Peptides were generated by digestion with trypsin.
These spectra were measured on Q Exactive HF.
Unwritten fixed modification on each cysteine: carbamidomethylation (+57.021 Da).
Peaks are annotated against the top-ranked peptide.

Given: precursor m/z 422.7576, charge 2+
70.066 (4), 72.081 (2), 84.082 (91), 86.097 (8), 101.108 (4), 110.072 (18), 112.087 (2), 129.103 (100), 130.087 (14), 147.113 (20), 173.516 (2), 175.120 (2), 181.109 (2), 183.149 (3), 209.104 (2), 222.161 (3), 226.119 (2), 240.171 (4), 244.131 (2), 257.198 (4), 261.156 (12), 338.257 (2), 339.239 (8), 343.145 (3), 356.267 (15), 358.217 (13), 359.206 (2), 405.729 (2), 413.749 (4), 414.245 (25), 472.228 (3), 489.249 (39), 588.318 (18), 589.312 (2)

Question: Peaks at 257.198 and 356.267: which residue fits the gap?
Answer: Gap 99.069: valine (V), residue mass 99.068.

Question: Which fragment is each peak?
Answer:
mz,ion
70.066,imm(P)
72.081,imm(V)
84.082,imm(K-NH3)
101.108,a1
129.103,y1-H2O
130.087,y1-NH3
147.113,y1
240.171,b2-NH3
244.131,y2-NH3
257.198,b2
261.156,y2
338.257,b3-H2O
339.239,b3-NH3
343.145,int(PMN)
356.267,b3
413.749,precursor-H2O++
414.245,precursor-NH3++
472.228,y4-NH3
489.249,y4
588.318,y5

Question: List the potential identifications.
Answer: KKVPMNK (95%)

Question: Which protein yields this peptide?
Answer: Microtubule-associated protein (A0A7M7PY68), residues 82 to 88; it is shared, with other genes numbering 3.

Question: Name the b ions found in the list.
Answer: b2 and b3.